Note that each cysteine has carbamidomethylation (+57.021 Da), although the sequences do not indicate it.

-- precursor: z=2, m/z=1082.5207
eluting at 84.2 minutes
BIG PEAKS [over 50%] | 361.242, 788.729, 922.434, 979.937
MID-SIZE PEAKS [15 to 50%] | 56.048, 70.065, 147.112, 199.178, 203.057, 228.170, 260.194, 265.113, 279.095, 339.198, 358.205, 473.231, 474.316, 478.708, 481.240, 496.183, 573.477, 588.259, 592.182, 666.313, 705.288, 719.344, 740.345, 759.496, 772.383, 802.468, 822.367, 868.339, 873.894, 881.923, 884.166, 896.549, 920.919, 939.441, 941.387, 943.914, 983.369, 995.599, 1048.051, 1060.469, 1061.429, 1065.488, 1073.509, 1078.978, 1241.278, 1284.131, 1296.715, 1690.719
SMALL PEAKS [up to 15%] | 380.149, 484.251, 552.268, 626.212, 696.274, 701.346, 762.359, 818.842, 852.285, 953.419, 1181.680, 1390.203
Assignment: YTDDMELDDAVHTAILTLK
Est. probability: 0.90
Elemental formula: C94H150N22O34S; Theoretical neutral mass: 2163.0406 Da; Mass error: -6.3 ppm; Intensity explained: 24%; Cleavages seen: 11 of 18; Source protein: Proteasome subunit alpha type (L484_009634, W9R4F2); Residues: 178-196
Peak annotations: [(361.242, "y3"), (147.112, "y1"), (265.113, "b2"), (1073.509, "precursor-H2O^2"), (1690.719, "b15"), (260.194, "y2"), (1296.715, "y12"), (983.369, "b8"), (943.914, "b17-H2O^2"), (896.549, "y8"), (759.496, "y7"), (868.339, "b7"), (1181.680, "y11"), (380.149, "b3"), (626.212, "b5")]

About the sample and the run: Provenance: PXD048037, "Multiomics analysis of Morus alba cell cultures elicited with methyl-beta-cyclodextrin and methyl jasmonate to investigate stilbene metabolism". Sampled organism(s): Morus alba. Experimental condition: material: suspension culture cells; extract: total protein, phenol extraction, tryptic digest. The protease used was trypsin. Run on 6550 iFunnel Q-TOF LC/MS, fragmented with CID.